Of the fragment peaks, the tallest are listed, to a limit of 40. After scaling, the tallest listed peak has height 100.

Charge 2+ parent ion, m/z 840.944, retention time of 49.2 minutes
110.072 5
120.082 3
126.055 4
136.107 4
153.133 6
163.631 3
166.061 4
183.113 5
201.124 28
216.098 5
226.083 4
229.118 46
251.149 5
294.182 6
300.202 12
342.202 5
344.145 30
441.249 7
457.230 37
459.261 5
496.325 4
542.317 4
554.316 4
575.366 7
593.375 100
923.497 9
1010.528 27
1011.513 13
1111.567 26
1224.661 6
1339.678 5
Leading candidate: LDLDLTSDSQPPVFK[Label:13C(6)] (0.99)
Calculated monoisotopic mass: 1679.8713 Da
Matched intensity: 85%
Bond coverage: 10 of 14
From protein: Transcription intermediary factor 1-beta (Trim28, Q62318)
Neutral mass: 1679.873 Da
Residues whose order the peaks leave open: L1-D2, D8-Q10, P12-V13
Fragment assignments: y1 at 153.133 | y2 at 300.202 | y4 at 496.325 | y5 at 593.375 | y8 at 923.497 | y9 at 1010.528 | y10 at 1111.567 | y11 at 1224.661 | y12 at 1339.678 | b2 at 229.118 | b3 at 342.202 | b4 at 457.230 | y1-NH3 at 136.107 | a2 at 201.124 | int SQ at 216.098 | int PPV at 294.182 | int DLD at 344.145 | int PPVF at 441.249 | immonium F at 120.082

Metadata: Sampled organism(s): Mus musculus. FLAG immunoprecipitation, SDS elution, SDS-PAGE with 5-7 gel slices per lane, trypsin digestion; nano reverse-phase C18 LC, LTQ-Orbitrap Velos with CID; SILAC light versus heavy (Lys6 or Lys8/Arg10) label swap. Conditions of this sample: material: embryonic stem cells; silac mix: Tet1 FLAG IP (light) vs empty vector IP (heavy). Proteins were cut into peptides with trypsin. Instrument and fragmentation method: LTQ Orbitrap Velos, HCD.